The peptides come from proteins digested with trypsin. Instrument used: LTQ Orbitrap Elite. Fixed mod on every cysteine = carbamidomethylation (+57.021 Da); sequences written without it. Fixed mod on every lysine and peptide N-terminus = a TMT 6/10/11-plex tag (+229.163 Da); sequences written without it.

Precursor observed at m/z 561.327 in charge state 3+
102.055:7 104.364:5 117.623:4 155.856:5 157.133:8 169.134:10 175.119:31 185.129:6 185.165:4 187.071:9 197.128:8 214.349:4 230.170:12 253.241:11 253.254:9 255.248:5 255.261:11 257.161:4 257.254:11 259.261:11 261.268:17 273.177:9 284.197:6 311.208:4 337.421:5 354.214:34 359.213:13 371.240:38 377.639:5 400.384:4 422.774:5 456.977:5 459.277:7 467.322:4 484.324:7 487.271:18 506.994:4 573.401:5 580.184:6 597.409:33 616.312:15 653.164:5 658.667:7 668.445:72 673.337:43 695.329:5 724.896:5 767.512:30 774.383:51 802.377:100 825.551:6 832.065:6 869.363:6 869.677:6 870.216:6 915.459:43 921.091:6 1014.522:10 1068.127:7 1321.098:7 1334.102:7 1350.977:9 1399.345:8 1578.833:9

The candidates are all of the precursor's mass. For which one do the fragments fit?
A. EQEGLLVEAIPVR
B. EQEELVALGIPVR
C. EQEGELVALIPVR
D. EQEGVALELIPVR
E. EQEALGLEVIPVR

Which one? C, EQEGELVALIPVR.

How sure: almost certain
Peaks accounted for: 102.055 = imm. E; 157.133 = int. AL-CO; 169.134 = int. PV-CO; 175.119 = y1; 185.129 = int. AL; 187.071 = int. EG; 197.128 = int. PV; 230.170 = cleaved tag; 257.161 = y2-NH3; 284.197 = int. LVA; 354.214 = y3-NH3; 359.213 = b1; 371.240 = y3; 459.277 = a2; 484.324 = y4; 487.271 = b2; 597.409 = y5; 616.312 = b3; 668.445 = y6; 673.337 = b4; 767.512 = y7; 774.383 = a5; 802.377 = b5; 915.459 = b6; 1014.522 = b7